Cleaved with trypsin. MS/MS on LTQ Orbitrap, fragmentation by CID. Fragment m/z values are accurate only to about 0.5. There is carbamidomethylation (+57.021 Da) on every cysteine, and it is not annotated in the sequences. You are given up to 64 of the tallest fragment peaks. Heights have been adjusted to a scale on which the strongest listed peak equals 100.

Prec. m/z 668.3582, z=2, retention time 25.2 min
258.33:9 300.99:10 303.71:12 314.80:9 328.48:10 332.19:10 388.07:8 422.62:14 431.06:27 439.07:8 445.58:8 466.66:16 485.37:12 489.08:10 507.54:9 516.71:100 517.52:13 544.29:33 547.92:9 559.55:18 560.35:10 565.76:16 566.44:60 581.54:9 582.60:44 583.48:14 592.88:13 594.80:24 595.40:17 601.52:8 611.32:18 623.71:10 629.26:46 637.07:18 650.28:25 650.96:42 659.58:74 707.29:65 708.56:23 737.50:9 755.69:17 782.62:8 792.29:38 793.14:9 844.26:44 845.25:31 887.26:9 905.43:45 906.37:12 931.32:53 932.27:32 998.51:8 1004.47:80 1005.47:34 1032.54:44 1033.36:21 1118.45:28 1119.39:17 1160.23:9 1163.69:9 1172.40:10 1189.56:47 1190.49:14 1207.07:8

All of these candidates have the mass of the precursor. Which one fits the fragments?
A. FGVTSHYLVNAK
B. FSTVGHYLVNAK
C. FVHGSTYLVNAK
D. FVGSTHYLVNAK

A, FGVTSHYLVNAK. Ion matches (b and y): 22 for A, 16 for B, 14 for C and 19 for D.

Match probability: 0.99
Ions assigned: 332.19 y3 | 422.62 y7++ | 431.06 y4 | 516.71 y9++ | 544.29 y5 | 566.44 y10++ | 594.80 y11++ | 611.32 b6-H2O | 629.26 b6 | 659.58 precursor-H2O++ | 707.29 y6 | 792.29 b7 | 793.14 b7 isotope | 844.26 y7 | 845.25 y7 isotope | 905.43 b8 | 906.37 b8 isotope | 931.32 y8 | 932.27 y8 isotope | 1004.47 b9 | 1005.47 b9 isotope | 1032.54 y9 | 1033.36 y9 isotope | 1118.45 b10 | 1119.39 b10 isotope | 1189.56 b11 | 1190.49 b11 isotope